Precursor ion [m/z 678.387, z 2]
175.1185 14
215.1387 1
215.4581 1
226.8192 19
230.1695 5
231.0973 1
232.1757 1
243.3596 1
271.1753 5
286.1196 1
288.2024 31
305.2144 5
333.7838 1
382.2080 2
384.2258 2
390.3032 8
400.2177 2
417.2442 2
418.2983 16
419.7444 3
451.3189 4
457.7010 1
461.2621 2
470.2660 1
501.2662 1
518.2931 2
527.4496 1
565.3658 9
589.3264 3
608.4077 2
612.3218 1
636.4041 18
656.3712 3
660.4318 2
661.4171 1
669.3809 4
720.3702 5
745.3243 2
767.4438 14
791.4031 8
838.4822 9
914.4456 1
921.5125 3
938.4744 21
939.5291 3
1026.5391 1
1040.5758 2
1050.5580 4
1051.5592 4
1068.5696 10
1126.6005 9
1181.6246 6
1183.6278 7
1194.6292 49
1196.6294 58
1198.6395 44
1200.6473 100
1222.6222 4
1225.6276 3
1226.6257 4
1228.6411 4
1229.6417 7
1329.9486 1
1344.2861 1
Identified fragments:
  175.1185 y1+ +R
  288.2024 y2+ +L
  417.2442 y3+ +E
  518.2931 y4+ +T
  589.3264 y5+ +A
  720.3702 y6+ +M
  791.4031 y7+ +A
  938.4744 y8+ +F
  418.2983 b1+ +(+304.21)-L
  565.3658 b2+ +F
  636.4041 b3+ +A
  767.4438 b4+ +M
  838.4822 b5+ +A
  939.5291 b6+ +T
  1068.5696 b7+ +E
  271.1753 y2-NH3+
  400.2177 y3-NH3+
  501.2662 y4-NH3+
  921.5125 b6-H2O+
  1050.5580 b7-H2O+
  390.3032 a1+
  608.4077 a3+
  1040.5758 a7+
  669.3809 precursor-H2O++
  305.2144 cleaved tag
  1051.5592 b7-H2O+ 13C
Match: (+304.21)-LFAMATELR [0.99]
Elemental formula: C55[13C]7H103N13[15N]2O16S
Intensity explained: 36%
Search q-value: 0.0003
Precursor neutral mass: 1354.759 Da

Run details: The protease used was trypsin. The experiment used Orbitrap Fusion Lumos as its mass spectrometer.